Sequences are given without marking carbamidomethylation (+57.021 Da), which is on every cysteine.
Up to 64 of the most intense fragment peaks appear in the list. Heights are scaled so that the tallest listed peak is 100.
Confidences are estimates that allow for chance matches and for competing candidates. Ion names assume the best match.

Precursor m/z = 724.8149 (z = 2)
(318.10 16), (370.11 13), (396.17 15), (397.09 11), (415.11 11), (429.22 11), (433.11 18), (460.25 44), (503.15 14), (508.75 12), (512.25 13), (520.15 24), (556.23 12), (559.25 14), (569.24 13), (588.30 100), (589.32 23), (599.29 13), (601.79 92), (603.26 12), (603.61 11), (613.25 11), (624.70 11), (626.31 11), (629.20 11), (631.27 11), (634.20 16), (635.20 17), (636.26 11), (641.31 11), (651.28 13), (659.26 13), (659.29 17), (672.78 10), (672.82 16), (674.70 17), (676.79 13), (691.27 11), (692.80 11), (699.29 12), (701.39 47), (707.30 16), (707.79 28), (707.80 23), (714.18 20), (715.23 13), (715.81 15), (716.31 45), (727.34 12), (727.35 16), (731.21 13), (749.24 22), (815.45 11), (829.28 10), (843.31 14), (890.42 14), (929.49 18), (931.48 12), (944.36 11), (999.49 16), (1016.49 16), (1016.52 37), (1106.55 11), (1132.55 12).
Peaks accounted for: 588.30 = y5 | 701.39 = y6 | 716.31 = precursor-NH3 2+ | 460.25 = y4 | 1016.52 = y9 | 520.15 = b5 | 929.49 = y8 | 318.10 = b3 | 634.20 = b6 | 999.49 = y9-NH3 | 715.81 = precursor-H2O 2+ | 843.31 = b8-H2O | 731.21 = b7-NH3 | 415.11 = b4-H2O | 815.45 = y7
Best hit: DDSDSNNIQNQAK (prob. 99%)
PTMs: none
Molecular formula: C55H89N19O27
Monoisotopic mass: 1447.6175 Da
Matched intensity: 36%
Bonds covered: 7 of 12
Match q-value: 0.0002
Source protein: Regulator of RpoS (NEF87_003763, A0ABY6HVV7)
Location: 13-25
Residues whose order the peaks leave open: D1-S3, N10-K13

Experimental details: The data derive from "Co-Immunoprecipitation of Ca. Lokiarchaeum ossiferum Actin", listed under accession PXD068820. This one is from Candidatus Lokiarchaeum ossiferum. Sample conditions: material: formaldehyde-crosslinked cell lysate; treatment: anti-Lokiactin antibody pull-down; extract: immunoprecipitation, on-bead digest. Digestion: trypsin. The instrument used was timsTOF HT.